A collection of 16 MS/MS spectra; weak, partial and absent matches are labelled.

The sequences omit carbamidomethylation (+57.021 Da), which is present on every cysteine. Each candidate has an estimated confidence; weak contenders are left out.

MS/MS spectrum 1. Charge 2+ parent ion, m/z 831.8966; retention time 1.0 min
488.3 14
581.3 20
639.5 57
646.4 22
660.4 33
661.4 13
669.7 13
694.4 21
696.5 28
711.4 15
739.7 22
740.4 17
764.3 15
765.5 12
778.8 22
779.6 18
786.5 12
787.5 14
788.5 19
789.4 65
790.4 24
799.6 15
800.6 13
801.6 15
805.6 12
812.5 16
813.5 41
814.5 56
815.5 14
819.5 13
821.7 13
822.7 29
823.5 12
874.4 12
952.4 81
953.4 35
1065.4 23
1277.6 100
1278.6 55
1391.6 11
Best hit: unknown

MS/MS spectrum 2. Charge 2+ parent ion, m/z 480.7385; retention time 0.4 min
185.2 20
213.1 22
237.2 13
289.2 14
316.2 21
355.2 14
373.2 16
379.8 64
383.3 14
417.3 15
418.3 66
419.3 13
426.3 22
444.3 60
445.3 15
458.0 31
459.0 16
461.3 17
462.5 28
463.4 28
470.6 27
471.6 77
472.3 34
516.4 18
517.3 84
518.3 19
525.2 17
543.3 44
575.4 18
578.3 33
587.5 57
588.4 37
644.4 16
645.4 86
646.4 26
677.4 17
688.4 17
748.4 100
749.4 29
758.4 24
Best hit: SDLGAVQ[Deamidated]NR, probability 85%; or SDLGAVQN[Deamidated]R, probability 15%
The doubt is over which residue is modified.
Monoisotopic mass: 959.4672 Da | Mass error: -5.0 ppm | Intensity explained: 56%
Ion assignments, assuming the first: 289.2 [y2] | 316.2 [b3] | 355.2 [b4-H2O] | 373.2 [b4] | 379.8 [y7++] | 418.3 [y3] | 419.3 [y3 M+1] | 426.3 [b5-H2O] | 444.3 [b5] | 445.3 [b5 M+1] | 471.6 [precursor-H2O++] | 517.3 [y4] | 518.3 [y4 M+1] | 525.2 [b6-H2O] | 543.3 [b6] | 588.4 [y5] | 645.4 [y6] | 646.4 [y6 M+1] | 758.4 [y7]

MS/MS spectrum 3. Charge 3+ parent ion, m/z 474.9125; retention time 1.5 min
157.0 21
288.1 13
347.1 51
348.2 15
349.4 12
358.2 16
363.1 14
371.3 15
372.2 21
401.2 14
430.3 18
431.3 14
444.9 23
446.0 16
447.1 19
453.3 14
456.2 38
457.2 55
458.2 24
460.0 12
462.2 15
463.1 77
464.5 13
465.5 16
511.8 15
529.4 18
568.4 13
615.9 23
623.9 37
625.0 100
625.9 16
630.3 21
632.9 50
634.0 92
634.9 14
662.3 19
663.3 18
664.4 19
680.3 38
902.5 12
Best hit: GVMLQTLDSLW[Dioxidation]K, probability 90%
Monoisotopic mass: 1421.7225 Da | Mass error: -4.8 ppm | Intensity explained: 43%
Ion assignments: 157.0 [b2] | 288.1 [b3] | 347.1 [y2-H2O] | 372.2 [b7++] | 401.2 [b4] | 464.5 [b9-H2O++] | 511.8 [y8++] | 529.4 [b5] | 568.4 [y9++] | 625.0 [y10-H2O++] | 630.3 [b6] | 634.0 [y10++] | 662.3 [y5-H2O] | 680.3 [y5]

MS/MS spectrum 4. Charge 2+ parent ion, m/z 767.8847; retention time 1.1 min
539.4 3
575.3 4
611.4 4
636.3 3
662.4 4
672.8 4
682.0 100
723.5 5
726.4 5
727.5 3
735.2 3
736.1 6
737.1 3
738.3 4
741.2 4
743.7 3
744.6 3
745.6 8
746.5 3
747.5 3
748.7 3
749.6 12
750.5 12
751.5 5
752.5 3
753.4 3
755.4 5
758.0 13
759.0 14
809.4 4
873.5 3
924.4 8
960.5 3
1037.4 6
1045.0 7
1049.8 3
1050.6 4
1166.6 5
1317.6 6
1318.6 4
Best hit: ATPVELDFSQ[Deamidated]VEKA, probability 95%
Monoisotopic mass: 1533.7563 Da | Mass error: -0.9 ppm | Intensity explained: 55%
Ion assignments: 575.3 [y5] | 611.4 [b6] | 662.4 [y6] | 682.0 [y12++] | 726.4 [b7] | 759.0 [precursor-H2O++] | 809.4 [y7] | 873.5 [b8] | 924.4 [y8] | 960.5 [b9] | 1166.6 [y10] | 1317.6 [b12] | 1318.6 [b12 M+1]

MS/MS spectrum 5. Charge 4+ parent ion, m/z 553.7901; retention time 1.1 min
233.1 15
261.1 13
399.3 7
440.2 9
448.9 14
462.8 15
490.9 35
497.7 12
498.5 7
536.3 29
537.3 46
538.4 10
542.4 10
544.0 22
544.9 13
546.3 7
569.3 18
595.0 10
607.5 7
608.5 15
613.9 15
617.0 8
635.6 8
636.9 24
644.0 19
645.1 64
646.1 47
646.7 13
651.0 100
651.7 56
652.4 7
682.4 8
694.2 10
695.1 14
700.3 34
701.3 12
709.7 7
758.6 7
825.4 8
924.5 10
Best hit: unidentified

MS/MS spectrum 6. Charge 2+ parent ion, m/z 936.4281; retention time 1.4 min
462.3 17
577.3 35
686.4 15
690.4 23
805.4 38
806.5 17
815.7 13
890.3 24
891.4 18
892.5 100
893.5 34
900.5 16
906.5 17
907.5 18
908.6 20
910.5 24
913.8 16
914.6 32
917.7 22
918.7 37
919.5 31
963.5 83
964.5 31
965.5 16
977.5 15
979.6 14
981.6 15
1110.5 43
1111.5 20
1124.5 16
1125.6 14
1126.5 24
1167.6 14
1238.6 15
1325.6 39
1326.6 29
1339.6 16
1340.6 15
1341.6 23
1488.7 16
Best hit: ELAAFSQFASDLDEATR at M+1, probability 45%; or ELAAFSQ[Deamidated]FASDLDEATR, probability 20%; or anything else, probability 35%
The 1 Da shift has two readings: isotope or deamidation.
Ion assignments, assuming the first: 686.4 [y6-H2O] | 906.5 [y8] | 977.5 [y9] | 1124.5 [y10] | 1125.6 [y10 M+1] | 1167.6 [b11] | 1339.6 [y12] | 1340.6 [y12 M+1]

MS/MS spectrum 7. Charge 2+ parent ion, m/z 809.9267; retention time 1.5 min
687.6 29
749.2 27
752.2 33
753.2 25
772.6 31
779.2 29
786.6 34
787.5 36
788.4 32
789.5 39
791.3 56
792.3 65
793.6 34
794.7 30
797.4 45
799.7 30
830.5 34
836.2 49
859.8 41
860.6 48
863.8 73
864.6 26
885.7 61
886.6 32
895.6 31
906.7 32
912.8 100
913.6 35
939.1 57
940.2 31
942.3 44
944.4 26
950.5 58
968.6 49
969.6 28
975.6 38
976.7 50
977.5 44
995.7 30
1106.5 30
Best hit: TNILAEFPVAW[Oxidation]VDK, probability 20%; or TNILAEFP[Oxidation]VAWVDK, probability 5%; or anything else, probability 75%
The doubt is over which residue is modified.
Ion assignments, assuming the first: 789.5 [b7] | 830.5 [y7] | 977.5 [y8] | 1106.5 [y9]

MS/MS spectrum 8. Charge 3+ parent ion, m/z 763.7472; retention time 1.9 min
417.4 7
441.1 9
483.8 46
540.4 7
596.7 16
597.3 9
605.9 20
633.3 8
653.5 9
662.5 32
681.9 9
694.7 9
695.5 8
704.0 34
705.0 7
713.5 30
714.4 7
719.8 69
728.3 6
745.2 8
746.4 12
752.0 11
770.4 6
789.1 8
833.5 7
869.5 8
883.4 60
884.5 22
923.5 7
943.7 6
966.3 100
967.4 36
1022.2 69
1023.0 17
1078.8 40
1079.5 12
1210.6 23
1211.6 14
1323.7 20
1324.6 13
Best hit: LPLFDLAIPTELPGVDTHILD, probability 90%
Monoisotopic mass: 2288.2304 Da | Mass error: -4.6 ppm | Intensity explained: 73%
Ion assignments: 483.8 [y9++] | 540.4 [y10++] | 605.9 [b11++] | 653.5 [b12-H2O++] | 662.5 [b12++] | 704.0 [y13++] | 713.5 [y6] | 714.4 [y6 M+1] | 770.4 [b7] | 789.1 [b15++] | 869.5 [y8] | 883.4 [b8] | 884.5 [b8 M+1] | 966.3 [y9] | 967.4 [y9 M+1] | 1022.2 [b19++] | 1078.8 [b20++] | 1079.5 [y10] | 1210.6 [b11] | 1211.6 [b11 M+1] | 1323.7 [b12] | 1324.6 [b12 M+1]

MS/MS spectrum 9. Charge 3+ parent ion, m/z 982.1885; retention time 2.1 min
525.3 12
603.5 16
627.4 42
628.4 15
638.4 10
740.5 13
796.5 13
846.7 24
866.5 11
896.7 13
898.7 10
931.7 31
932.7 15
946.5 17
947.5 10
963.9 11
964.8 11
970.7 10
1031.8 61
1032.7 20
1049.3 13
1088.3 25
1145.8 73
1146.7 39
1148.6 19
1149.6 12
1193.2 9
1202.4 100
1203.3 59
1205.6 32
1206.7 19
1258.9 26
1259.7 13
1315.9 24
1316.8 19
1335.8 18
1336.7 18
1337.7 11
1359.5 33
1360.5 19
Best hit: AGVSNLLDILSAVTGQSIPELEKQ[Deamidated]FEGK, probability 75%; or anything else, probability 25%
Ion assignments: 603.5 [y10++] | 627.4 [b13++ or a7] | 638.4 [b7-NH3] | 846.7 [y15++] | 866.5 [y7] | 931.7 [y17++] | 1031.8 [y19++] | 1088.3 [y20++] | 1145.8 [y21++] | 1193.2 [y22-H2O++] | 1202.4 [y22++] | 1205.6 [y10] | 1206.7 [y10 M+1] | 1258.9 [y23++] | 1315.9 [y24++] | 1359.5 [y25++]

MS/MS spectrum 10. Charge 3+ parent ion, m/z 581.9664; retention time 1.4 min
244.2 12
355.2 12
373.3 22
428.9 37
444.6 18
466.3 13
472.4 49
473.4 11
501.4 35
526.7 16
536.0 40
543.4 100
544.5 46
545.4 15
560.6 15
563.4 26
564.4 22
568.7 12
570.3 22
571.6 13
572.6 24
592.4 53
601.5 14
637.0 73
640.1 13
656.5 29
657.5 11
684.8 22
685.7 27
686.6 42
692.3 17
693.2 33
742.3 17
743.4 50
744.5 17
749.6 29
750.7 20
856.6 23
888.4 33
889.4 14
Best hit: [Acetyl]-M[Oxidation]EFPEPVISIAVEPK, probability 80%; or anything else, probability 20%
Ion assignments: 244.2 [y2] | 355.2 [y3-H2O] | 373.3 [y3] | 428.9 [y8++] | 444.6 [b7++] | 466.3 [b3] | 472.4 [y4] | 473.4 [y4 M+1] | 501.4 [b8++] | 536.0 [b9-H2O++] | 543.4 [y5] | 544.5 [y5 M+1] | 563.4 [b4] | 592.4 [b10-H2O++] | 601.5 [b10++] | 637.0 [b11++] | 640.1 [y12++] | 656.5 [y6] | 657.5 [y6 M+1] | 686.6 [b12++] | 692.3 [b5] | 743.4 [y7] | 744.5 [y7 M+1] | 856.6 [y8] | 888.4 [b7] | 889.4 [b7 M+1]

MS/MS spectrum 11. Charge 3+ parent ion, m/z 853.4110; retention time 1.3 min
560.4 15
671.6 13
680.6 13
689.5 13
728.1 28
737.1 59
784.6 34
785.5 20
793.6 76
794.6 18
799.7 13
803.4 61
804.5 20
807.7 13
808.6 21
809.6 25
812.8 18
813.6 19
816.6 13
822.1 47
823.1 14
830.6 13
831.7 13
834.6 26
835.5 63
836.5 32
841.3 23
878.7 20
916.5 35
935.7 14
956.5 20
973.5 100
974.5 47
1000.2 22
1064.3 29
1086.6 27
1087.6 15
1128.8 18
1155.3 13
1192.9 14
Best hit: no confident match

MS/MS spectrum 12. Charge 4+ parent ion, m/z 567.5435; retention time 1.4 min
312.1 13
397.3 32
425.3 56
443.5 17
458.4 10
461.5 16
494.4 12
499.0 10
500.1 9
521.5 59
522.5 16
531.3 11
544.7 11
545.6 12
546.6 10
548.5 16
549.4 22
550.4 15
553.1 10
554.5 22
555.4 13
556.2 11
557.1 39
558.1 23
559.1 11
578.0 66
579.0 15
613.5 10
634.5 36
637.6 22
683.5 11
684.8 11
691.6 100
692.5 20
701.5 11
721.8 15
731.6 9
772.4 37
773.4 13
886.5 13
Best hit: TLEEVEAINLLPAHEFPTDK at M+1, probability 90%
Monoisotopic mass: 2265.1529 Da | Intensity explained: 45%
Ion assignments: 461.5 [y12+++] | 521.5 [y9++] | 557.1 [b10++] | 578.0 [y10++] | 613.5 [b11++] | 634.5 [y11++] | 691.6 [y12++] | 701.5 [b6] | 772.4 [b7] | 773.4 [b7 M+1]

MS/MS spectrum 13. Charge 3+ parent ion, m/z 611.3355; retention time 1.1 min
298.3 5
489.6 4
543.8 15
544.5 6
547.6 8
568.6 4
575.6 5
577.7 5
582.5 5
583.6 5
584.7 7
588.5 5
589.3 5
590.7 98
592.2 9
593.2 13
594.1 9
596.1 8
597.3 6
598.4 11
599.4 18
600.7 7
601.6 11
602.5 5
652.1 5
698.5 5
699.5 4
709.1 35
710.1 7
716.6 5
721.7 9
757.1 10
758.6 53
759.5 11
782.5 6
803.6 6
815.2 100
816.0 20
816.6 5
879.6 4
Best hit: TTLVNNDAAKPLFDIAK at M+1, probability 65%; or TTLVN[Deamidated]NDAAKPLFDIAK, probability 5%; or TTLVNN[Deamidated]DAAKPLFDIAK, probability 5%; or anything else, probability 25%
The 1 Da shift has two readings: isotope or deamidation.
Ion assignments, assuming the first: 298.3 [b3-H2O] | 543.8 [y15+++] | 593.2 [y5] | 652.1 [y12++] | 709.1 [y13++] | 758.6 [y14++] | 803.6 [y7] | 815.2 [y15++]

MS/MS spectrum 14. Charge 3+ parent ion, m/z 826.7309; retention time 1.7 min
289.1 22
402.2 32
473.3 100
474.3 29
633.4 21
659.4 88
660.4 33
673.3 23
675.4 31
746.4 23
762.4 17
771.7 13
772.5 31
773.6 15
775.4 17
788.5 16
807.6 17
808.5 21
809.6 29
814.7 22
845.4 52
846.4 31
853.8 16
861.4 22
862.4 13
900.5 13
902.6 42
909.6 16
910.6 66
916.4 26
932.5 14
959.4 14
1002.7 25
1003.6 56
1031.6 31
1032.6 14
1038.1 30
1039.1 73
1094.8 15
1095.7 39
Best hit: YPETAALVADW[Oxidation]TDEQIWALNR, probability 65%; or anything else, probability 35%
Ion assignments: 289.1 [y2] | 402.2 [y3] | 473.3 [y4] | 474.3 [y4 M+1] | 633.4 [b6] | 659.4 [y5] | 660.4 [y5 M+1] | 746.4 [b7] | 772.5 [y6] | 773.6 [y6 M+1] | 808.5 [y13-H2O++] | 845.4 [b8] | 846.4 [b8 M+1] | 853.8 [b15++] | 900.5 [y7] | 910.6 [b16++] | 916.4 [b9] | 959.4 [y16++] | 1003.6 [b17++] | 1031.6 [b10] | 1032.6 [b10 M+1] | 1039.1 [b18++] | 1095.7 [b19++]

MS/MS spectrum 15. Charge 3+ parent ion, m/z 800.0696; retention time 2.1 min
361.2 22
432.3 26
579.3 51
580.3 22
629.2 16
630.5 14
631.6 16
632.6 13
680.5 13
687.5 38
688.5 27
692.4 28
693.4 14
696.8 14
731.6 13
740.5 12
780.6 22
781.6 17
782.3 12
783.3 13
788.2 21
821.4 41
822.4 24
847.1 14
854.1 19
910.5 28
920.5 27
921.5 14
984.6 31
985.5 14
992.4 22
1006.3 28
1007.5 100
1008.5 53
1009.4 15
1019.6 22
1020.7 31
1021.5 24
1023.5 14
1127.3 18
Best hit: LAEGEE[Methyl]YTVGQSISVELFADVK, probability 10%; or LAEGE[Methyl]EYTVGQSISVELFADVK, probability 10%; or LAE[Methyl]GEEYTVGQSISVELFADVK, probability 10%; or anything else, probability 70%
The doubt is over which residue is modified.
Ion assignments, assuming the first: 361.2 [y3] | 432.3 [y4] | 579.3 [y5] | 580.3 [y5 M+1] | 687.5 [b13-H2O++] | 692.4 [y6] | 693.4 [y6 M+1] | 696.8 [y13++ or b13++] | 780.6 [b15-H2O++] | 821.4 [y7] | 822.4 [y7 M+1] | 854.1 [b16++] | 910.5 [b17++] | 920.5 [y8] | 921.5 [y8 M+1] | 1007.5 [y9] | 1008.5 [y9 M+1] | 1019.6 [b19++]

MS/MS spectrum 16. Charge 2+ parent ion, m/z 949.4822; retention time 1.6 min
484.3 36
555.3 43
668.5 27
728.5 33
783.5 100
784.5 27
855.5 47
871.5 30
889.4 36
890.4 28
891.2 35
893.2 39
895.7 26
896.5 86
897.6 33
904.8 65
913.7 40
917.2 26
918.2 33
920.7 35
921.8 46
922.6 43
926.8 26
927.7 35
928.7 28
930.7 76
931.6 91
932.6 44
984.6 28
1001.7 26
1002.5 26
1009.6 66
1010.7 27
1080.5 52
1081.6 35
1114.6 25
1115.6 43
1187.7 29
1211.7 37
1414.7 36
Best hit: LLN[Deamidated]SEEMALLDIAASHVA, probability 90%
Monoisotopic mass: 1896.9503 Da | Mass error: -0.2 ppm | Intensity explained: 52%
Ion assignments: 484.3 [y5] | 555.3 [y6] | 668.5 [y7] | 783.5 [y8] | 784.5 [y8 M+1] | 855.5 [b16++] | 871.5 [b8-H2O] | 889.4 [b8] | 893.2 [y17++] | 896.5 [y9] | 897.6 [y9 M+1] | 984.6 [b9-H2O] | 1002.5 [b9] | 1009.6 [y10] | 1010.7 [y10 M+1] | 1080.5 [y11] | 1081.6 [y11 M+1] | 1115.6 [b10] | 1211.7 [y12] | 1414.7 [b13]

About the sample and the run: The study profiles the proteome of Salmonella enterica serovar Typhimurium cells infected with the giant phage SPN3US. It compares them with an uninfected culture at 20 minutes post infection. Each sample's gel lane was cut into six slices that were analysed separately. Proteins were digested with trypsin. What were the spectra measured on? LTQ Orbitrap Velos. Low-resolution MS/MS; allow 0.5 m/z on fragment masses.